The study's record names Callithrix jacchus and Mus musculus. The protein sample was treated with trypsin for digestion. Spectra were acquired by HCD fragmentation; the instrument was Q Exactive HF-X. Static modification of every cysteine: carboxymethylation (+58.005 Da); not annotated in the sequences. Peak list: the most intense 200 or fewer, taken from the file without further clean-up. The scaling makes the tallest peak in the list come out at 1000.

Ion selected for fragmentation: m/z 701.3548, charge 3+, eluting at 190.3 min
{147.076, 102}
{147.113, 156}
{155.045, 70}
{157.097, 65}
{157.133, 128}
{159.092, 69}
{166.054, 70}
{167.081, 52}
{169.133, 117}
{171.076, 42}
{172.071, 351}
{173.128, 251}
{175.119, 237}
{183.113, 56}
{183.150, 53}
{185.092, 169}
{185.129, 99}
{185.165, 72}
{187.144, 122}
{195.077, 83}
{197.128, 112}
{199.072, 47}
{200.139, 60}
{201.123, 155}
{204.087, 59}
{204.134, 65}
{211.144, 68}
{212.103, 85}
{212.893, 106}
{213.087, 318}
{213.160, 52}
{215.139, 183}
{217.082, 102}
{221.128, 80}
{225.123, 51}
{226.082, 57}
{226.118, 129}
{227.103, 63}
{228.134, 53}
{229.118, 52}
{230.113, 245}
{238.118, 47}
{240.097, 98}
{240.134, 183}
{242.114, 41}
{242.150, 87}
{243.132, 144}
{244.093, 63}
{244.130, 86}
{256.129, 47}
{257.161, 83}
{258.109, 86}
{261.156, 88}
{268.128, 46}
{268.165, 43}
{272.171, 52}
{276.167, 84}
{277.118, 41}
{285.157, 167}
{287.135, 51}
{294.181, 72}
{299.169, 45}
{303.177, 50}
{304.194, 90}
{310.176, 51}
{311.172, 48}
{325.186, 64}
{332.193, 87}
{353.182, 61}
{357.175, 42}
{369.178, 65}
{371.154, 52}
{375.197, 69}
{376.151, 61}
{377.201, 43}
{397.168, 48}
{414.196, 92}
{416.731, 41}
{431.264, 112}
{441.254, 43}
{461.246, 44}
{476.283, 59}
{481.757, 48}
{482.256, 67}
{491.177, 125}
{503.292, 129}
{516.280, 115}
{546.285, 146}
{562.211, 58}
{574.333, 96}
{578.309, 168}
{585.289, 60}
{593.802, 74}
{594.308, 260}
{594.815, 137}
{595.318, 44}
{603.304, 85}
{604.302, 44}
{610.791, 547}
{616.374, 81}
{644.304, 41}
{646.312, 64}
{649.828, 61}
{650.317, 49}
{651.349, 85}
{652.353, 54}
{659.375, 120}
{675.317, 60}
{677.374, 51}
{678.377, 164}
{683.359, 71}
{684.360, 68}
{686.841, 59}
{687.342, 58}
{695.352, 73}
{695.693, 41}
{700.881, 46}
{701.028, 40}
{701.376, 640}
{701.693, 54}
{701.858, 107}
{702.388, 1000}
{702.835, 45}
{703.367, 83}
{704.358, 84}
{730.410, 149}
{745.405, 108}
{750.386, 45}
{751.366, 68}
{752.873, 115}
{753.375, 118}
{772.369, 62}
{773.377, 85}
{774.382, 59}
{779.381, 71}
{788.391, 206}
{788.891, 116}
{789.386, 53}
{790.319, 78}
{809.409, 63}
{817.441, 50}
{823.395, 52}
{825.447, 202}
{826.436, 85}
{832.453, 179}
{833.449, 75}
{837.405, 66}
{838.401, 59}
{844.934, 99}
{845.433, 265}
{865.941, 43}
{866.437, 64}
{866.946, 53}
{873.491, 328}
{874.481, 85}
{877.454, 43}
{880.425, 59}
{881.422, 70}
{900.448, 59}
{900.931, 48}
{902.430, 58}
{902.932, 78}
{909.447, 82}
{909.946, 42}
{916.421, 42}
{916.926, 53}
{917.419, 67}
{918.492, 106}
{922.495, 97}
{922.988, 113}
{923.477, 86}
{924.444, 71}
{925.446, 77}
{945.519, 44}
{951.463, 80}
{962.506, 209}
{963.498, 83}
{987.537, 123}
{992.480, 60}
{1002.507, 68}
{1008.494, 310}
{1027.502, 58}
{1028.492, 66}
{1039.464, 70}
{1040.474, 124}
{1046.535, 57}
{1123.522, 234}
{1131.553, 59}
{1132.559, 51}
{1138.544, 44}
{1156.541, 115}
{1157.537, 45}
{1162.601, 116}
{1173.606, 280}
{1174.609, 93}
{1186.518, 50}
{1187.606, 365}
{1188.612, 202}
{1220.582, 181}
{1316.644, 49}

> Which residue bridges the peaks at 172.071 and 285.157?
A residue mass of 113.084, that of leucine or isoleucine (L/I), matches the observed gap of 113.086.

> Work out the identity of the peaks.
155.045 is b2-NH3, 172.071 is b2, 175.119 is y1, 257.161 is a3, 268.128 is b3-NH3, 276.167 is y2, 285.157 is b3, 357.175 is int(NIE), 397.168 is b4-NH3, 414.196 is b4, 476.283 is y4, 481.757 is y8 2+, 594.308 is y10 2+, 594.815 is y10 2+ M+1, 595.318 is y10 2+ M+2, 649.828 is y11-H2O 2+, 650.317 is y11-NH3 2+, 678.377 is y6, 695.352 is precursor-H2O 3+, 695.693 is precursor-H2O 3+ M+1, 752.873 is y13 2+, 753.375 is y13 2+ M+1, 779.381 is y14-H2O 2+, 788.391 is y14 2+, 788.891 is y14 2+ M+1, 789.386 is y14 2+ M+2, 825.447 is y7, 844.934 is y15 2+, 900.448 is y16-H2O 2+, 909.447 is y16 2+, 909.946 is y16 2+ M+1, 962.506 is y8, 1123.522 is b11-NH3, 1187.606 is y10, 1188.612 is y10 M+1

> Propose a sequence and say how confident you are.
GNIELATSEPQHFTTTVTR
Confidence: 99%
Alternatives: none close
Likely interfering peptide: LTFDSSFSPNTGK/2 at m/z 700.84, with 147.113 is y1, 204.134 is y2, 215.139 is b2, 516.280 is y5, 837.405 is y8, 924.444 is y9, 1039.464 is y10